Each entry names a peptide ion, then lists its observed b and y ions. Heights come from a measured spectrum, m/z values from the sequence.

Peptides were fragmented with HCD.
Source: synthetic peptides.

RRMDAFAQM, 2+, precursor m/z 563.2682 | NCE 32
[150.058,20] y1
[278.117,17] y2
[280.142,100] b4^2+
[313.210,6] b2
[315.661,12] b5^2+
[349.154,7] y3
[389.195,31] b6^2+
[424.713,55] b7^2+
[444.250,3] b3
[488.743,97] b8^2+
[559.277,50] b4
[567.260,9] y5
[630.314,4] b5
[777.382,8] b6
[848.420,25] b7
[969.428,3] y8

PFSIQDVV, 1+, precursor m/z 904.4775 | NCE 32
[118.086,2] y1
[245.128,48] b2
[332.160,100] b3
[445.245,25] b4
[573.303,40] b5
[688.330,73] b6
[787.398,26] b7

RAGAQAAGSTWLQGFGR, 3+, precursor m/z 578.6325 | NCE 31
[175.119,7] y1
[232.140,14] y2
[242.635,9] b5^2+
[278.154,17] b6^2+
[282.648,3] y5^2+
[313.672,14] b7^2+
[339.190,3] y6^2+
[342.183,9] b8^2+
[356.204,5] b4
[379.209,10] y3
[385.699,2] b9^2+
[432.230,2] y7^2+
[436.230,78] y4
[484.263,31] b5
[529.262,2] b11^2+
[555.300,50] b6
[564.289,100] y5
[626.337,23] b7
[677.373,89] y6
[683.358,36] b8
[753.876,7] y15^2+
[770.390,19] b9
[863.452,43] y7
[871.438,44] b10
[964.500,14] y8
[1051.532,5] y9
[1057.517,23] b11
[1108.553,16] y10
[1170.601,5] b12
[1179.591,2] y11

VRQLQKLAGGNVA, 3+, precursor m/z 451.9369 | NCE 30
[189.123,15] y2
[256.177,5] b2
[384.235,5] b3
[433.782,7] b7^2+
[469.301,9] b8^2+
[497.319,12] b4
[497.811,3] b9^2+
[526.322,11] b10^2+
[583.344,100] b11^2+
[625.378,32] b5
[632.878,6] b12^2+
[753.473,6] b6
[866.557,4] b7

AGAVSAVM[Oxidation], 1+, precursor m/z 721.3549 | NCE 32
[129.066,5] b2
[166.053,100] y1
[200.103,37] b3
[265.122,88] y2
[299.171,22] b4
[336.159,19] y3
[386.203,18] b5
[423.191,25] y4
[457.241,66] b6
[522.259,4] y5
[556.309,12] b7

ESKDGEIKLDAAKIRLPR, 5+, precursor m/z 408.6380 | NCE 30
[175.119,9] y1
[261.517,4] y6^3+
[271.182,4] y4^2+
[272.172,7] y2
[285.196,13] y7^3+
[308.875,87] y8^3+
[327.724,50] y5^2+
[347.217,4] y9^3+
[384.912,22] y10^3+
[385.256,15] y3
[391.772,100] y6^2+
[427.290,65] y7^2+
[427.610,67] y11^3+
[462.809,43] y8^2+
[465.305,17] y12^3+
[520.322,57] y9^2+
[527.326,7] y14^3+
[565.669,11] y15^3+
[576.864,57] y10^2+
[640.912,11] y11^2+

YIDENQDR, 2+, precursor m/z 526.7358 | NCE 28
[175.119,3] y1
[277.155,17] b2
[290.146,2] y2
[392.182,4] b3
[418.204,2] y3
[445.204,3] y7^2+
[532.247,7] y4
[661.290,11] y5
[776.317,100] y6
[889.401,9] y7

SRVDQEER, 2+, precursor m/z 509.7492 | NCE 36
[175.119,98] y1
[244.140,19] b2
[304.162,92] y2
[343.209,4] b3
[433.204,9] y3
[458.236,100] b4
[466.233,3] y7^2+
[561.263,62] y4
[586.294,28] b5
[676.290,51] y5
[715.337,60] b6
[775.358,68] y6
[844.380,28] b7

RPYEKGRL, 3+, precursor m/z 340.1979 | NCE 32
[132.102,3] y1
[237.163,2] y4^2+
[254.161,62] b2
[288.203,5] y2
[345.224,100] y3
[417.224,62] b3
[431.743,3] y7^2+
[473.319,57] y4
[546.267,20] b4
[602.362,21] y5
[765.425,11] y6
[862.478,3] y7

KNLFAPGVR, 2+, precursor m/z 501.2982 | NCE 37
[175.119,27] y1
[214.634,2] y4^2+
[243.145,13] b2
[274.187,2] y2
[331.209,3] y3
[356.229,6] b3
[428.262,54] y4
[499.299,53] y5
[574.335,1] b5
[646.367,96] y6
[728.409,1] b7
[759.451,76] y7
[873.494,100] y8